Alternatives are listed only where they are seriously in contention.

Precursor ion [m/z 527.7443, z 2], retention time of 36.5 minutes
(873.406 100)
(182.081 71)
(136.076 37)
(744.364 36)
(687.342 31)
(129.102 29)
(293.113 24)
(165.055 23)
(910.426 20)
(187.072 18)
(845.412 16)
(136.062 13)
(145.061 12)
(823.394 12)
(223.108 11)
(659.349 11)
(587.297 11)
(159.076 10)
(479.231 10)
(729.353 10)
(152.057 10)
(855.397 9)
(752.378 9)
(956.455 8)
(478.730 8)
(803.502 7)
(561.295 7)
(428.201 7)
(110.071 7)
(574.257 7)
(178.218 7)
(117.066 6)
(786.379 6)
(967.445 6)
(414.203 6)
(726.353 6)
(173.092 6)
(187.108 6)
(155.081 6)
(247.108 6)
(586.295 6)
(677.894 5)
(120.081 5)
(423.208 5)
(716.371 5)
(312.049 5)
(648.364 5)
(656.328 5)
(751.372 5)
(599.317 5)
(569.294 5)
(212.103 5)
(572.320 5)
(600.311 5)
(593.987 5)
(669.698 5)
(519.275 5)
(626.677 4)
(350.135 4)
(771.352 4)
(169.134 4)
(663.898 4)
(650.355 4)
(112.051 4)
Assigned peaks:
a2	117.066
immonium Y	136.076
b2	145.061
int GE-CO	159.076
y1	182.081
int GE	187.072
y2-H2O	293.113
y3-H2O	350.135
b9-H2O²⁺	428.201
b6	574.257
a7	659.349
b7	687.342
a8	716.371
b8-H2O	726.353
b8	744.364
y7	823.394
a9	845.412
b9-H2O	855.397
b9	873.406
y8	910.426
y9	967.445
Best candidate: SGSGRELGEY
Est. probability: 0.99
Elemental formula: C43H67N13O18 | Theoretical neutral mass: 1053.4727 Da | Bond coverage: 7 of 9 | Source protein: Aldehyde dehydrogenase, mitochondrial (ALDH2, P05091) | Organism: Homo sapiens | Precursor neutral mass: 1053.474 Da

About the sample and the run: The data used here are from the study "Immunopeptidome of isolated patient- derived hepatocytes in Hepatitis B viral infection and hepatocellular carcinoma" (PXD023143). Biological source: Homo sapiens. Sample details: extract: HLA-I bound peptides (immunoprecipitation). Protease: none. The peptide ions were fragmented by HCD; the mass spectrometer was Orbitrap Fusion Lumos.